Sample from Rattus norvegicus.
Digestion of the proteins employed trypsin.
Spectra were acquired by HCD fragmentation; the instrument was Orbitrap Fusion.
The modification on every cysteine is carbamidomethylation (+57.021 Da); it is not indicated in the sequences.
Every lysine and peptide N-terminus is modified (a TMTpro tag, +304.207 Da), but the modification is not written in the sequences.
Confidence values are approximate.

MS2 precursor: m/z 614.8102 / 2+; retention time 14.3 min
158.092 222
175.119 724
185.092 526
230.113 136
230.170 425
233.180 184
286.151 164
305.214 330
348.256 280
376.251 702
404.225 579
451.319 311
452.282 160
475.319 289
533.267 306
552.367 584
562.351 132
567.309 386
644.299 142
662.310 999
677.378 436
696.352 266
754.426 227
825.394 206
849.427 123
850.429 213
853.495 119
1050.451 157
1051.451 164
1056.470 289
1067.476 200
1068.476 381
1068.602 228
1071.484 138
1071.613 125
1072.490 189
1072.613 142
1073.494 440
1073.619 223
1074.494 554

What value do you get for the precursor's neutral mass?
M = (m/z − 1.00728) × 2 = 1227.606 Da.

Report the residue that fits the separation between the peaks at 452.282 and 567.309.
That is a gap of 115.027, so it matches aspartate (D) (residue mass 115.027).

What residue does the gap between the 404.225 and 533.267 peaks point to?
With a residue mass of 129.043, glutamate (E) matches the gap of 129.042.

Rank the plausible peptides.
* FDEETQR (0.98)

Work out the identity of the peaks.
y(1) = 175.119 | y(3) = 404.225 | y(4) = 533.267 | y(5) = 662.310 | b(1) = 452.282 | b(2) = 567.309 | b(3) = 696.352 | b(4) = 825.394 | y(1)-NH3 = 158.092 | y(2)-NH3 = 286.151 | y(5)-H2O = 644.299 | tag ion = 305.214

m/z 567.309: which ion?
At m/z 567.309 the ion is b(2), which denotes the first 2 residues (FD), charge 1+.